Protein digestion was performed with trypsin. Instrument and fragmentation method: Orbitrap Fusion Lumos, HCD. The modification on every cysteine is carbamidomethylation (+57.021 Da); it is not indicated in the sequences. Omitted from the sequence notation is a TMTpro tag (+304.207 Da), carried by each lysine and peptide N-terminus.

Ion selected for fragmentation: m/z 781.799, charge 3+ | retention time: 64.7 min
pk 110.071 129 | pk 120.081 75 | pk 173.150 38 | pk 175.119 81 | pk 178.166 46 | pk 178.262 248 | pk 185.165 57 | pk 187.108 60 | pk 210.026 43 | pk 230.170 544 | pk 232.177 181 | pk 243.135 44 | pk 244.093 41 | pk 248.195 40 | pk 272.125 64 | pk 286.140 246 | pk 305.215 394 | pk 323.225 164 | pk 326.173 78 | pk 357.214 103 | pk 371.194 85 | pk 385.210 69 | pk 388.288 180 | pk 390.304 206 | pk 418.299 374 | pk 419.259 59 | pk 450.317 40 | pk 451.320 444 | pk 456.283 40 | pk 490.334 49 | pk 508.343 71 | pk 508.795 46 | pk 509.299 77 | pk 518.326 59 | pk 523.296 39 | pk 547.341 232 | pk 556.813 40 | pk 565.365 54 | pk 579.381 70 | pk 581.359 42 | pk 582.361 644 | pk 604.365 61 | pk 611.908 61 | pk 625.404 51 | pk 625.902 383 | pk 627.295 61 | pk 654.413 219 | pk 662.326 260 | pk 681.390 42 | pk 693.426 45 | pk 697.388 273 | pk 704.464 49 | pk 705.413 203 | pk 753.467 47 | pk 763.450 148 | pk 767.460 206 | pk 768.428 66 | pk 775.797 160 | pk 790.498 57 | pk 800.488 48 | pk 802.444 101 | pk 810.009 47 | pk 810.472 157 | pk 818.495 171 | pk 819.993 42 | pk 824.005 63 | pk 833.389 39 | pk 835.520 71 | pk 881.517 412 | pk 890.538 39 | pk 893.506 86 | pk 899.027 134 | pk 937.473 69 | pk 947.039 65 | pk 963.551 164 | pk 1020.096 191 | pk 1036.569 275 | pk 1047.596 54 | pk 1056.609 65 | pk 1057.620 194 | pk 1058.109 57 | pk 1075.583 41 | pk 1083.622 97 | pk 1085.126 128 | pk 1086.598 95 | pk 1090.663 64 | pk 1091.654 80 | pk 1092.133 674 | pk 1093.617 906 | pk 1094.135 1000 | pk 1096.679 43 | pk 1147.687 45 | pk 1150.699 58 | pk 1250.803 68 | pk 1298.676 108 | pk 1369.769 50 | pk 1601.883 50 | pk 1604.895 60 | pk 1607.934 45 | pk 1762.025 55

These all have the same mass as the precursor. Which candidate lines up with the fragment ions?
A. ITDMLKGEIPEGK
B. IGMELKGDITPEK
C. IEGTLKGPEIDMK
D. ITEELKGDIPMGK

Answer: C, IEGTLKGPEIDMK.

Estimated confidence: very high, 99%
Assigned peaks: 305.22 = intact tag; 390.30 = a1+; 418.30 = b1+; 451.32 = y1+; 547.34 = b2+; 582.36 = y2+; 604.37 = b3+; 625.90 = b6++; 654.41 = b7++; 697.39 = y3+; 704.46 = int(GTLK); 705.41 = b4+; 763.45 = y8++; 767.46 = b9++; 775.80 = p-H2O+++; 790.50 = a5+; 800.49 = b5-H2O+; 810.47 = y4+; 818.50 = b5+; 819.99 = y9++; 824.01 = b10++; 881.52 = b11++; 899.03 = y11++; 947.04 = b12++; 963.55 = y12++; 1036.57 = y6+; 1075.58 = y7-H2O+; 1250.80 = b6+; 1762.03 = b11+